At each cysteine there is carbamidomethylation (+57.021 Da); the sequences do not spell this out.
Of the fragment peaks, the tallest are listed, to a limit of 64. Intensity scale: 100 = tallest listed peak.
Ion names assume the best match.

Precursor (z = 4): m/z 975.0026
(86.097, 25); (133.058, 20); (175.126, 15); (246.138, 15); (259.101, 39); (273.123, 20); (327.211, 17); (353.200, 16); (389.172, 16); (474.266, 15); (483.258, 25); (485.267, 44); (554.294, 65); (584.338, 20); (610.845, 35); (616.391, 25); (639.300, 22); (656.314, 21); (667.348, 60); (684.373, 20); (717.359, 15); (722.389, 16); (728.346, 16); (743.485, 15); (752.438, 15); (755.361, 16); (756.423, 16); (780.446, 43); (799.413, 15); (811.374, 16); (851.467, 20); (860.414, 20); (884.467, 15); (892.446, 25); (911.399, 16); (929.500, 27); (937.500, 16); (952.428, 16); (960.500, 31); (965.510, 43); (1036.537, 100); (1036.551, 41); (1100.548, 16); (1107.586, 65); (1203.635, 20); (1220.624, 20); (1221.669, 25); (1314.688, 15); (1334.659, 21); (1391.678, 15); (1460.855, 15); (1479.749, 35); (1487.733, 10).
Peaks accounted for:
860.414: y9+
667.348: b6+
851.467: b8+
965.510: b9+
1036.551: b10+
1107.586: b11+
1203.635: b12-NH3+
273.123: int SGQ
86.097: immonium L/I
Candidates, best first: {"(+28.03)-LGQPQDIANAALFLCSPAASWVSGQILTVSGGGVQELN": 0.40}

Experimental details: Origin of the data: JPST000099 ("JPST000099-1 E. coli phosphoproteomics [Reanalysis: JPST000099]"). The sample analysed here came from Escherichia coli. The sample: extract: phosphopeptide enrichment. The enzyme used for digestion was trypsin. Note that the instrument was TripleTOF 5600.